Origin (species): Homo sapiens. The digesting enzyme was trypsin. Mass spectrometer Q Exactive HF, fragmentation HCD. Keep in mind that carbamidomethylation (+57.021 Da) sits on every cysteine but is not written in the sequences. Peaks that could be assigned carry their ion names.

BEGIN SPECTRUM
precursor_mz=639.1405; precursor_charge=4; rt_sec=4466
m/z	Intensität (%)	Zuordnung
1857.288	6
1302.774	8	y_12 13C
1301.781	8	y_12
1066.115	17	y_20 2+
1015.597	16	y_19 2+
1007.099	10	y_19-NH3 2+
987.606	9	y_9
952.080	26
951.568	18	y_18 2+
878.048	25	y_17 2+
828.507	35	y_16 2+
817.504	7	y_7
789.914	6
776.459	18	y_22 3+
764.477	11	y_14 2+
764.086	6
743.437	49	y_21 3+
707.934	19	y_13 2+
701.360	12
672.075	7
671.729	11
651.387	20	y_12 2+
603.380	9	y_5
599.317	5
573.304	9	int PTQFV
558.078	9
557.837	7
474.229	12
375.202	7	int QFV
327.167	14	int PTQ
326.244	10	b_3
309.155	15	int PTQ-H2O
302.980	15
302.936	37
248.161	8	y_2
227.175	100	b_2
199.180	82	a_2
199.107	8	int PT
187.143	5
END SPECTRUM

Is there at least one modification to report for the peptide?
The answer is no.

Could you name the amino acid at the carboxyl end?
It is lysine (K).

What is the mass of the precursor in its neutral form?
Applying (m/z − 1.00728) × 4 yields 2552.533 Da.

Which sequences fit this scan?
ILVPTQFVGAIIGKEGLTIKNITK (99%)

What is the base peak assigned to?
That's b_2 at m/z 227.175, in other words the first 2 residues (IL), charge 1+.

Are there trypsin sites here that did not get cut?
2, namely after K14 and K20.

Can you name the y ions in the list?
y2, y5, y7, y9, y12, y13, y14, y16, y17, y18, y19, y20, y21 and y22.